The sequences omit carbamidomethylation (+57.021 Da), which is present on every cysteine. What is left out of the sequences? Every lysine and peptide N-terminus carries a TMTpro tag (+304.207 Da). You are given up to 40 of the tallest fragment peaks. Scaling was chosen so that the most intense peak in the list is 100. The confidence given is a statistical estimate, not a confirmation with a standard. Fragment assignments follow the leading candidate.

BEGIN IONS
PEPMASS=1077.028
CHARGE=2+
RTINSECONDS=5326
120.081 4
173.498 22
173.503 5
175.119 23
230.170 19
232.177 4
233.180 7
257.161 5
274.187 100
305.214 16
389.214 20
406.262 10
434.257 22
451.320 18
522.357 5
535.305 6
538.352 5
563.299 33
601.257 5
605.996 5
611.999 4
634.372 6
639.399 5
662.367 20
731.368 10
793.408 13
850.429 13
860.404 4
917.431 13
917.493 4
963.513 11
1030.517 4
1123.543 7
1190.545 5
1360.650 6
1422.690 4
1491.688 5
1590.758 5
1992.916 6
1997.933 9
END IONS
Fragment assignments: 175.119 (y1 +R), 274.187 (y2 +V), 389.214 (y3 +D), 731.368 (y6 +LND), 860.404 (y7 +E), 917.431 (y8 +G), 1030.517 (y9 +I), 1190.545 (y10 +C), 1360.650 (y12 +GL), 1491.688 (y13 +M), 1590.758 (y14 +V), 434.257 (b1 +E), 563.299 (b2 +E), 662.367 (b3 +V), 793.408 (b4 +M), 850.429 (b5 +G), 963.513 (b6 +L), 1123.543 (b7 +C), 1422.690 (b10 +IGE), 257.161 (y2-NH3), 601.257 (y5-NH3), 406.262 (a1), 535.305 (a2), 634.372 (a3), 305.214 (cleaved tag)
Likeliest peptide: EEVMGLCIGELNDDVR, 99%
Calculated monoisotopic mass: 2152.0465 Da
Bond coverage: 13 of 15
Source protein: Lys-63-specific deubiquitinase BRCC36 (Brcc3, B2RYM5)
Precursor neutral mass: 2152.041 Da

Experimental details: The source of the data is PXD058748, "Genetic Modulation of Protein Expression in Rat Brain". Species: Rattus norvegicus. Recorded for this sample: material: whole brain. The peptides result from digestion with trypsin. Spectra were acquired by HCD fragmentation; the instrument was Orbitrap Fusion.